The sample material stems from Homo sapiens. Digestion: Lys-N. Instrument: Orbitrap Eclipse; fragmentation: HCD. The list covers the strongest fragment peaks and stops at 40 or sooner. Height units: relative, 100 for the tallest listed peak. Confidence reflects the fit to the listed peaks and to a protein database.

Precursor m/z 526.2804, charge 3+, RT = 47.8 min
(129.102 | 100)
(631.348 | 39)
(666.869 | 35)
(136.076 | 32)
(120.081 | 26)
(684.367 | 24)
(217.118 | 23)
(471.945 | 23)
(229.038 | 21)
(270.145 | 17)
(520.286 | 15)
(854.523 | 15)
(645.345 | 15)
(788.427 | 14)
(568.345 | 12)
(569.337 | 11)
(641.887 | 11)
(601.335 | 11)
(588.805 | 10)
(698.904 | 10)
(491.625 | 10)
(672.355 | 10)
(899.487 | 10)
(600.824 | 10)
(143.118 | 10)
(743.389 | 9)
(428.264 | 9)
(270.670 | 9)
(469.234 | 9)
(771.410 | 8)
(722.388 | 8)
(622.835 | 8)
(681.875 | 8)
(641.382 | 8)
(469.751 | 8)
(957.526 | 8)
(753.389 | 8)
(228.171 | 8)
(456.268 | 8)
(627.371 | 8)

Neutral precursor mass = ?
Result 1575.819 Da; calc: (m/z − 1.00728) × 3.

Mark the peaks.
217.118 (y2+ +TP); 228.171 (b2+ +KV); 569.337 (b6+); 684.367 (b7+ +D); 899.487 (b9+ +SK); 588.805 (b12++ +GYG); 645.345 (b13++ +I); 270.145 (y3-H2O+); 788.427 (y8-H2O+); 753.389 (b8-H2O+); 469.751 (b10-H2O++); 672.355 (b14-NH3++); 722.388 (b15-H2O++); 136.076 (immonium Y)

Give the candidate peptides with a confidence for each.
KVGGNLDSKGYGIATP (confident, 99%)

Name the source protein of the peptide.
Glutamate receptor 2 (GRIA2, P42262), residues 743 to 758 (shared; other genes: 1).

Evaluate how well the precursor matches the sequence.
Against the calculated m/z of 526.2825, the error is -4.0 ppm.

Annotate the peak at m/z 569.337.
m/z: 569.337 | Ion: b6+ | Description: the first 6 residues (KVGGNL), charge 1+

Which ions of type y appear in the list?
y2.